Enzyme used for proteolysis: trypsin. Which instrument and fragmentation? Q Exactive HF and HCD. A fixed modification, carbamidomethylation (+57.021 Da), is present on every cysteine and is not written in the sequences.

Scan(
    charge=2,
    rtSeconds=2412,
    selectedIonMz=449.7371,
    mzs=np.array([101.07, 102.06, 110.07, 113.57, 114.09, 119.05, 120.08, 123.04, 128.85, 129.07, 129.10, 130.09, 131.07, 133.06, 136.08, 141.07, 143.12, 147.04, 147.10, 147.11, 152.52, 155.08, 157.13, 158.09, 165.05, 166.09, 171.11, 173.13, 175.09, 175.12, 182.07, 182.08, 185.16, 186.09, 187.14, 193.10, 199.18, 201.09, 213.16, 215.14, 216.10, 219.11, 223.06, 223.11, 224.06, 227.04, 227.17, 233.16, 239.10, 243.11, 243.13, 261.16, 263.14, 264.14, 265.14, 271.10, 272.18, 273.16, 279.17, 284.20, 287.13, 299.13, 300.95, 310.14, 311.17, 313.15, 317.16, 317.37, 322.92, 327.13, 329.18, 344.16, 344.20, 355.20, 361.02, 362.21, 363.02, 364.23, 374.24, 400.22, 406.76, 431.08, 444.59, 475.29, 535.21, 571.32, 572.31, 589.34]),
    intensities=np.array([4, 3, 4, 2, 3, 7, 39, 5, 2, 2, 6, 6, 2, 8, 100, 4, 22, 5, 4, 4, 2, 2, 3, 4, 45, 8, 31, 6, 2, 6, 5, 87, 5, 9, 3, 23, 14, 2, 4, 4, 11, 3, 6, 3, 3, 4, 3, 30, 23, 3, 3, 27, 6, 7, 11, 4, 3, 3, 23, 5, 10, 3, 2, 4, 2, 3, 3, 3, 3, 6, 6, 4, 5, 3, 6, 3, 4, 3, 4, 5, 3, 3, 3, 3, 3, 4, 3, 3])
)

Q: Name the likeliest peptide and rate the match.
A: IFITNAGY (confidence 0.98)

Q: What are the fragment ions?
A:
101.07 → AG-CO internal
120.08 → imm. F
129.07 → AG internal
136.08 → imm. Y
158.09 → NA-CO internal
182.08 → y1
186.09 → NA internal
187.14 → IT-CO internal
215.14 → IT internal
216.10 → TN internal
233.16 → a2
239.10 → y2
243.11 → NAG internal
261.16 → b2
287.13 → TNA internal
310.14 → y3
311.17 → ITN-H2O internal
329.18 → ITN internal
344.16 → TNAG internal
344.20 → FIT-H2O internal
362.21 → FIT internal
374.24 → b3
400.22 → ITNA internal
475.29 → b4
571.32 → b5-H2O
572.31 → b5-NH3
589.34 → b5